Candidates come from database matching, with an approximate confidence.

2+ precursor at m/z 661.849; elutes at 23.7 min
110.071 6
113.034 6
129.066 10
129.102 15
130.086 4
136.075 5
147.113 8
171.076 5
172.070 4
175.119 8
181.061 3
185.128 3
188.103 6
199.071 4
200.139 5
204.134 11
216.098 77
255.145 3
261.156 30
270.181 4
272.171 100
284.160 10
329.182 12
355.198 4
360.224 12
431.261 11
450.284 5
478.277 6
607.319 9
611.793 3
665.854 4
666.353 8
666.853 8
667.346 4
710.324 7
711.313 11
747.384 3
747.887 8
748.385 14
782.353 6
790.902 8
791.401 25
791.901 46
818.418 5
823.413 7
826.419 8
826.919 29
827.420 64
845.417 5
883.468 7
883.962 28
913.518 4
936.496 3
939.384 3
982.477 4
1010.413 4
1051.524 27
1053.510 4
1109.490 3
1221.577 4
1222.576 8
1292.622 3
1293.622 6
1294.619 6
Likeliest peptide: GLVAHECILDPR
How sure: confident, 99%
PTMs: none
Monoisotopic mass: 1321.6813 Da
Matched intensity: 26%
Protein match: Glycine dehydrogenase (decarboxylating) (gcvP, B2UNH4)
Fragment annotation: y2 272.171, b10 1051.524, b6 607.319, y1 175.119, b8 823.413, b7 710.324, b5 478.277, Imm-H 110.071, y7 845.417, a5 450.284, y9 1053.510, b3 270.181, y8 982.477, b9 936.496, y2-NH3 255.145

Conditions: Sample from Akkermansia muciniphila ATCC BAA-835. Sample conditions: strain: MucT (ATCC BAA-835); material: cells; medium: basal medium; treatment: vehicle control; time: 21 h. The protein sample was treated with trypsin for digestion. The mass spectrometer used was Orbitrap Exploris 480, with HCD as the fragmentation method.